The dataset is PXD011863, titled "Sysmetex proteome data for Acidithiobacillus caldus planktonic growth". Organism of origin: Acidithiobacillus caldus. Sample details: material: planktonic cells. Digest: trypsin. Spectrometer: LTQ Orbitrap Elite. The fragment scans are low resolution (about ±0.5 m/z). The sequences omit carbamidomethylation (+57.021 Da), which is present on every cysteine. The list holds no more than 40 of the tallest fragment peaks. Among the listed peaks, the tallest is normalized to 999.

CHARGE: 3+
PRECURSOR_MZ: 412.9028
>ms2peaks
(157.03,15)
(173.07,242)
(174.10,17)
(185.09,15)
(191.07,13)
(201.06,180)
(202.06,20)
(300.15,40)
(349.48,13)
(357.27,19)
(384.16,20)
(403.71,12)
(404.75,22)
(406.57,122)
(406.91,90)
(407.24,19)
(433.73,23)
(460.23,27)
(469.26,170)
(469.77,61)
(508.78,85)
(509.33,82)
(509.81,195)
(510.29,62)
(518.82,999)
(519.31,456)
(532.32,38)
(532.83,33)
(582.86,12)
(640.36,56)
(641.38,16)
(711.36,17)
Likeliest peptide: SLVAEHTPALAK (confidence 90%)
PTMs: none | Mass error: -0.7 ppm | Matched intensity: 62% | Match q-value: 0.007 | Protein match: Triosephosphate isomerase (tpiA, A0A1E7YRF3) | Location: 195-206 | Measured neutral mass: 1235.687 Da | Residues whose order the peaks leave open: S1-L2, E5-K12
Assigned peaks:
a2 173.07
b2 201.06
b3 300.15
prec-H2O 3+ 406.91
y8 2+ 433.73
y9-H2O 2+ 460.23
y9 2+ 469.26
y10-H2O 2+ 509.81
y10 2+ 518.82